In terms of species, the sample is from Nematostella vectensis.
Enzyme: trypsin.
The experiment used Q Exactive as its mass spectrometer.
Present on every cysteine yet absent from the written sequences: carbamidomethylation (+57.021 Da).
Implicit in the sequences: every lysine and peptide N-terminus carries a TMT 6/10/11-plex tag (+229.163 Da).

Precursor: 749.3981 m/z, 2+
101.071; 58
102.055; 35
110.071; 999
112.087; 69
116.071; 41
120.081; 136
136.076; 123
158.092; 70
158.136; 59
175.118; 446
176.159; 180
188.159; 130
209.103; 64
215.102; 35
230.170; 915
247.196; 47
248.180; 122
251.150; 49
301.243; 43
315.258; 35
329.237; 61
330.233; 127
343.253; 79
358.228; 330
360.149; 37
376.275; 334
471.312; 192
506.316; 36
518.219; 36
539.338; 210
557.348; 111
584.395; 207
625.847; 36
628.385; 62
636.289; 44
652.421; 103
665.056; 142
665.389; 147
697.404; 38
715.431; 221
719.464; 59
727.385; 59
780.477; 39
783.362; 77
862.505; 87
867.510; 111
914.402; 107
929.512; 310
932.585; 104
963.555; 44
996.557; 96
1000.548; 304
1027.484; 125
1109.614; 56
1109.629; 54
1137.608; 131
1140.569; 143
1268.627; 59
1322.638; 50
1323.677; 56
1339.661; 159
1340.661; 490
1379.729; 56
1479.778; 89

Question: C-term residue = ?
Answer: Arginine, symbol R.

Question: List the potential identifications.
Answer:
1. QLLMFTTGSDR [99%]

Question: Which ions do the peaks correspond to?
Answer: [(101.071, "imm. Q"), (112.087, "imm. R-NH3"), (120.081, "imm. F"), (158.092, "y1-NH3"), (175.118, "y1"), (230.170, "tag ion"), (330.233, "a1"), (358.228, "b1"), (360.149, "y3-NH3"), (471.312, "b2"), (518.219, "y5-NH3"), (584.395, "b3"), (636.289, "y6"), (715.431, "b4"), (783.362, "y7"), (862.505, "b5"), (914.402, "y8"), (963.555, "b6"), (1027.484, "y9"), (1140.569, "y10"), (1323.677, "b10")]